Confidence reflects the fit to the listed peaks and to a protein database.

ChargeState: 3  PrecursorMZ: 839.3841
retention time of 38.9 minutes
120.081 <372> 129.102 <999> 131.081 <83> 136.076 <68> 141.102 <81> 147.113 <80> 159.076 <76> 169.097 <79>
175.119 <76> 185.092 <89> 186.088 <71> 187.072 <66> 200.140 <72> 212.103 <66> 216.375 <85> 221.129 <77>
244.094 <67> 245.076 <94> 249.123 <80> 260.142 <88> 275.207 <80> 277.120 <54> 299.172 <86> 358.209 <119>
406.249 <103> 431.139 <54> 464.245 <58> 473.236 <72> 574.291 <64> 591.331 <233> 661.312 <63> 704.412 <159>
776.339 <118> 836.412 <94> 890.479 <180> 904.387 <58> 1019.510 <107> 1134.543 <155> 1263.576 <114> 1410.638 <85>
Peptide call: SAKADTSDQTTFEDEGEIGQMKK, probability 0.99
PTMs: none | Molecular formula: C103H166N28O43S | Calculated monoisotopic mass: 2515.1384 Da | Explained intensity: 86% | Measured neutral mass: 2515.130 Da | Order taken from the database: S1-A2, K3-A4, G16-E17, G19-Q20
Identified fragments:
y1 147.113
y2 275.207
y3 406.249
y5 591.331
y6 704.412
y8 890.479
y9 1019.510
y10 1134.543
y11 1263.576
y12 1410.638
b2 159.076
b4 358.209
b5 473.236
b6 574.291
b7 661.312
b8 776.339
b9 904.387
y1-18 129.102
a2 131.081
int. GQ 186.088
int. AD 187.072
int. AK 200.140
int. TF-28 221.129
int. DQ 244.094
int. ED 245.076
int. TF 249.123
int. MK 260.142
int. FE 277.120
int. IGQ 299.172
int. EDEG 431.139
Imm-F 120.081

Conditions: Sample details: material: conidial surface peptides (trypsin shaving); medium: potato dextrose agar. Cleaved with trypsin. Spectra from Q Exactive HF.